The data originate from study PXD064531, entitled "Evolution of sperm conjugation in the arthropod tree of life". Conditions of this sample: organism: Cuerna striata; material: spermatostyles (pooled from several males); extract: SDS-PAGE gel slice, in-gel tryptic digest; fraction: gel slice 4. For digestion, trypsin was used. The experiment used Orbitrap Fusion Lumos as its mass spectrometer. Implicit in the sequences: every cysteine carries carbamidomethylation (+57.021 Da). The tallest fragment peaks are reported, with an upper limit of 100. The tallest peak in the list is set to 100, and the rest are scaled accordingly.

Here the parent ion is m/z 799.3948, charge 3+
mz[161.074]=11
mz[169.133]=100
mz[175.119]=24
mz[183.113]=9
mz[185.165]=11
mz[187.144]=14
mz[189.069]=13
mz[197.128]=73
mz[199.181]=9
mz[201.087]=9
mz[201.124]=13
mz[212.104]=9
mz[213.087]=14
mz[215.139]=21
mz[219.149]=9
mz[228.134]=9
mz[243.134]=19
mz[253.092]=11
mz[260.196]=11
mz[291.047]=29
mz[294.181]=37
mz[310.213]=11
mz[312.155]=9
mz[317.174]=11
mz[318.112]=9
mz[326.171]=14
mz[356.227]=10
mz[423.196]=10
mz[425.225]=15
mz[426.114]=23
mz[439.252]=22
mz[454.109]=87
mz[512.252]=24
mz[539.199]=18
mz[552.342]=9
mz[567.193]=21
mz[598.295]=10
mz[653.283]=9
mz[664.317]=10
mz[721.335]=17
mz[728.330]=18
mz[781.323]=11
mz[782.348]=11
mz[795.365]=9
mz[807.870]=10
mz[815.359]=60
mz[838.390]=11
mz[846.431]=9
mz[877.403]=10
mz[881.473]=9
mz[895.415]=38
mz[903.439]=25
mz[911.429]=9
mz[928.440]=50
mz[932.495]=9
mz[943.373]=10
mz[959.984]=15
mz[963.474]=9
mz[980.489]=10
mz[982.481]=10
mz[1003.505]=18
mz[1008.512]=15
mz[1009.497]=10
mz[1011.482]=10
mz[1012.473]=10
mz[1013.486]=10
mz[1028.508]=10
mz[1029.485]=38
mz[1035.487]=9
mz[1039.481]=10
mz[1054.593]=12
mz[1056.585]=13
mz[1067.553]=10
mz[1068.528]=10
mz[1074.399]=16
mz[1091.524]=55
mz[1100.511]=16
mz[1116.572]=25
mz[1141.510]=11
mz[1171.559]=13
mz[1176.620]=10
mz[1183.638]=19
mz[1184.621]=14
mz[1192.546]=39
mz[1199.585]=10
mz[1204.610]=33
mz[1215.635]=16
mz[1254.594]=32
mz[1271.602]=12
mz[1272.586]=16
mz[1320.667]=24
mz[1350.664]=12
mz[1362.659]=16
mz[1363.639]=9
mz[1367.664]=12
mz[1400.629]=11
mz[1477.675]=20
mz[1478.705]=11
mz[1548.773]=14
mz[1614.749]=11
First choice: PVIELTEHDGLYTLSSESMFK (99%)
Modified residues: none
Molecular formula: C107H166N24O36S
Bonds covered: 16 of 20
From protein: Lipocalin/cytosolic fatty-acid binding domain-containing protein (g.17506, A0A1B6FG54)
Observed mass: 2395.163 Da
Stretches of unproven order: P1-V2, T6-E7, S16-E17, F20-K21
Peaks accounted for: 169.133 (a2), 197.128 (b2), 815.359 (y7), 1091.524 (b10), 928.440 (y8), 1192.546 (y10), 1029.485 (y9), 294.181 (y2), 1204.610 (b11), 512.252 (y4), 439.252 (b4), 1477.675 (y13), 728.330 (y6), 1100.511 (y19^2), 1362.659 (y12), 425.225 (y3), 1367.664 (b12), 310.213 (b3), 1614.749 (y14), 1176.620 (a11), 807.870 (y14^2), 1011.482 (y9-H2O), 423.196 (internal HDGL), 1012.473 (y9-NH3), 911.429 (y8-NH3), 1035.487 (y18-NH3^2), 552.342 (b5)